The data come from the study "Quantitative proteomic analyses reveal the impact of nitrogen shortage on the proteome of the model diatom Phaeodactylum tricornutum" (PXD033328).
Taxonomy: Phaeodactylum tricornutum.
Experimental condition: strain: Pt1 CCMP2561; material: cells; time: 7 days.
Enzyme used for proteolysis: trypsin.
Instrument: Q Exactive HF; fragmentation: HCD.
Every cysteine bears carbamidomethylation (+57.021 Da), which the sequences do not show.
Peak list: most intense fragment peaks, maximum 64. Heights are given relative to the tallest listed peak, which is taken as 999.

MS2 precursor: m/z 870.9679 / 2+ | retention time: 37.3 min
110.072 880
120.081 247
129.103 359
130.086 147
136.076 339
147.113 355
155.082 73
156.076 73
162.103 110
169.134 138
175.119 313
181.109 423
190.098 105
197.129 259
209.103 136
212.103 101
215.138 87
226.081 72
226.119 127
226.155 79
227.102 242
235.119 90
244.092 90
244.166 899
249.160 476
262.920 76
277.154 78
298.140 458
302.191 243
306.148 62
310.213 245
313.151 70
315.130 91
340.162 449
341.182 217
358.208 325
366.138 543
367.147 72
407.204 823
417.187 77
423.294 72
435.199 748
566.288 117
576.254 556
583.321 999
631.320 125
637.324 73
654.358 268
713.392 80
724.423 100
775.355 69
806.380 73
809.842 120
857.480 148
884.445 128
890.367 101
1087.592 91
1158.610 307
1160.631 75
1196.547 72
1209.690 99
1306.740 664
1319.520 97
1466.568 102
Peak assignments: 147.11 [y1+ +K] | 244.17 [y2+ +P] | 358.21 [y3+ +N] | 583.32 [y5+ +PQ] | 654.36 [y6+ +A] | 884.45 [y8+ +TE] | 1209.69 [y11+ +VLL] | 1306.74 [y12+ +P] | 227.10 [b2+ +PE] | 298.14 [b3+ +A] | 435.20 [b4+ +H] | 631.32 [b6+ +PV] | 857.48 [b8+ +LL] | 1087.59 [b10+ +TE] | 1158.61 [b11+ +A] | 129.10 [y1-H2O+] | 130.09 [y1-NH3+] | 226.16 [y2-H2O+] | 341.18 [y3-NH3+] | 566.29 [y5-NH3+] | 637.32 [y6-NH3+] | 713.39 [y13-H2O++] | 417.19 [b4-H2O+] | 407.20 [a4+] | 169.13 [int(PV-CO)] | 181.11 [int(AH-CO)] | 197.13 [int(PV)] | 209.10 [int(AH)] | 212.10 [int(NP)] | 215.14 [int(LT)] | 226.12 [int(PQ)] | 235.12 [int(HP)] | 310.21 [int(PVL)] | 340.16 [int(PQN)] | 423.29 [int(PVLL)] | 110.07 [Imm-H]
Putative peptide: PEAHPVLLTEAPQNPK (prob. 99%)
Molecular formula: C78H125N21O24; Calculated mass: 1739.9206 Da; Precursor mass error: +0.4 ppm; Share of listed intensity explained: 71%; Bonds covered: 11 of 15; Peptide ends: one end was not made by the enzyme